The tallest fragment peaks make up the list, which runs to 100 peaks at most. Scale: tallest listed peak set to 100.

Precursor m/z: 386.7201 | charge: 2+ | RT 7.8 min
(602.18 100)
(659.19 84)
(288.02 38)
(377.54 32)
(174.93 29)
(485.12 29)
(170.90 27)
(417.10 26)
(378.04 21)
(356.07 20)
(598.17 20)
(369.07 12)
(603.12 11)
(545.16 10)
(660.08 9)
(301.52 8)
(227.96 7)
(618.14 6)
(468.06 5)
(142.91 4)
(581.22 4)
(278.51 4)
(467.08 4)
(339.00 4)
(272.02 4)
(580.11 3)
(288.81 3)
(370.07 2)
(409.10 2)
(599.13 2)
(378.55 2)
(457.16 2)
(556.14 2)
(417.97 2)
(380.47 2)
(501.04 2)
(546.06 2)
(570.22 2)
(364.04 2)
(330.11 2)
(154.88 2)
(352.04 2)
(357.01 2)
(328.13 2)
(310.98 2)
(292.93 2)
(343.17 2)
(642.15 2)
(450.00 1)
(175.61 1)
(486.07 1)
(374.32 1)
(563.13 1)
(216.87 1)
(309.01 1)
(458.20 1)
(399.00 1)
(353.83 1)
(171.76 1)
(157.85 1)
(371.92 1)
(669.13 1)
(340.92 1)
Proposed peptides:
1. LGGELQR | 65%
2. LNDAALR | 10%
The evidence is split between these peptides.
Annotated peaks, assuming the first: 142.91 is a2, 170.90 is b2, 174.93 is y1, 227.96 is b3, 301.52 is y5 2+, 339.00 is b4-H2O, 377.54 is precursor-H2O 2+, 545.16 is y4, 546.06 is y4 iso1, 570.22 is a6, 580.11 is b6-H2O, 581.22 is b6-NH3, 598.17 is b6, 599.13 is b6 iso1, 602.18 is y5, 603.12 is y5 iso1, 659.19 is y6, 660.08 is y6 iso1

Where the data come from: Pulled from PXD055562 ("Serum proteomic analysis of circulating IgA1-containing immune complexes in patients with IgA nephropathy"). Derived from Homo sapiens. Proteins were digested with trypsin. Instrument | LTQ Orbitrap Velos. Fragment tolerance: 0.5 m/z.